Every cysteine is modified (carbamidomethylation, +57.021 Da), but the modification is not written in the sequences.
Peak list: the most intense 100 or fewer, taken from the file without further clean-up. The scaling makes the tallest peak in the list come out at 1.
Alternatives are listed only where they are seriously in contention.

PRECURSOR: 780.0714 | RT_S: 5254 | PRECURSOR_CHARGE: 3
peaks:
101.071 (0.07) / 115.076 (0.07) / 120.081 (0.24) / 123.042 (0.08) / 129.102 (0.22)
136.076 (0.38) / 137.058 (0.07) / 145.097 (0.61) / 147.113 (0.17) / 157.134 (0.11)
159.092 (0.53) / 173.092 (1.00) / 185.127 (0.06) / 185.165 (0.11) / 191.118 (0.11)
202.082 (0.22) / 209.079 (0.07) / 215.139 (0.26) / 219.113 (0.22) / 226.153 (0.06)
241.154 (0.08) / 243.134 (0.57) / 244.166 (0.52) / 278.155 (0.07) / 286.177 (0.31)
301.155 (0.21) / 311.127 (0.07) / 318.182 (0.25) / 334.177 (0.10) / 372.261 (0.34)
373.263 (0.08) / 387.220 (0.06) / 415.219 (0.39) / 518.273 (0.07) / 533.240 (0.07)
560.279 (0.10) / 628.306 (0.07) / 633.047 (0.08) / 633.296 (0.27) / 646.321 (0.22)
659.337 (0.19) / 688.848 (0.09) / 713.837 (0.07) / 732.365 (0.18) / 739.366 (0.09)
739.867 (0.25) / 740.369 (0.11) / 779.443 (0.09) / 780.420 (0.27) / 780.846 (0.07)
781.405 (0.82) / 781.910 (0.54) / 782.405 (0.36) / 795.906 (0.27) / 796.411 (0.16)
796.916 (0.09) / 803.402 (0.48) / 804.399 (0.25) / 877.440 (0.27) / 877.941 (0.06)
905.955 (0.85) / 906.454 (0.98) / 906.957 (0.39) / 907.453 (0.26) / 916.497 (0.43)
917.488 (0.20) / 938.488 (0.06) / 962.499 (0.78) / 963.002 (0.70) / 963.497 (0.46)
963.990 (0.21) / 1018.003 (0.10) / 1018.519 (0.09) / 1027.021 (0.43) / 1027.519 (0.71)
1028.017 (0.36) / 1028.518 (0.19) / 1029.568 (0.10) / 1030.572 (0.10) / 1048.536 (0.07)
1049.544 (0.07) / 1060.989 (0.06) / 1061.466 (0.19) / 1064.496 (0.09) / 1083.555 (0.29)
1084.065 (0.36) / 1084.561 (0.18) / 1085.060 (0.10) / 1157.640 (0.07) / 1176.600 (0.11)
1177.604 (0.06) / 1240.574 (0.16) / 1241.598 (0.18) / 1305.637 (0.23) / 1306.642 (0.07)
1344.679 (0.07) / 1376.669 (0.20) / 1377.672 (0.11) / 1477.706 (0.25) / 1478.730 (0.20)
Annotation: 147.113 (y1), 244.166 (y2), 372.261 (y3), 1048.536 (y8), 1176.600 (y9), 1305.637 (y10), 1376.669 (y11), 688.848 (y11++), 739.366 (y12++), 795.906 (y13++), 877.440 (y14++), 905.955 (y15++), 962.499 (y16++), 1027.021 (y17++), 1083.555 (y18++), 173.092 (b2), 286.177 (b3), 415.219 (b4), 129.102 (y1-H2O), 226.153 (y2-H2O), 1018.003 (y17-H2O++), 1018.519 (y17-NH3++), 145.097 (a2), 157.134 (int. AI-CO), 185.127 (int. AI), 215.139 (int. LT), 243.134 (int. IE), 334.177 (int. LGY), 101.071 (immonium Q), 120.081 (immonium F), 136.076 (immonium Y), 159.092 (immonium W), 373.263 (y3 13C), 796.411 (y13++ 13C), 796.916 (y13++ 13C2), 877.941 (y14++ 13C), 906.454 (y15++ 13C), 906.957 (y15++ 13C2), 907.453 (y15++ 13C3), 963.002 (y16++ 13C), 963.497 (y16++ 13C2), 963.990 (y16++ 13C3), 1027.519 (y17++ 13C), 1028.017 (y17++ 13C2), 1028.518 (y17++ 13C3), 1049.544 (y8 13C), 1084.065 (y18++ 13C), 1084.561 (y18++ 13C2), 1085.060 (y18++ 13C3), 1177.604 (y9 13C), 1306.642 (y10 13C), 1377.672 (y11 13C)
Top candidate: TAIELGYLTAEQFDEWVKPK [0.99]
Modified residues: none
Formula: C109H164N24O33
Taxon: Rattus norvegicus
Precursor neutral mass: 2337.192 Da
Cleavage: one end was not made by the enzyme

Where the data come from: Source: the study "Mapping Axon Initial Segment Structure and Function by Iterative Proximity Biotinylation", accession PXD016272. Sample origin: Rattus norvegicus. The study maps the proteome of the neuronal axon initial segment by proximity biotinylation in cultured rat hippocampal neurons. BirA* was fused to NF186, Ndel1 or Trim46 to target membrane, cytosolic and microtubule compartments, with a non-targeted mutant (NF186 lacking FIGQY) or a reversed fusion orientation as comparison. Biotinylated proteins were captured on streptavidin and quantified by spectral counts. Conditions of this sample: strain: Sprague-Dawley; material: primary hippocampal neurons; extract: streptavidin pull-down of biotinylated proteins. Enzyme: trypsin. MS2 fragmentation method: HCD.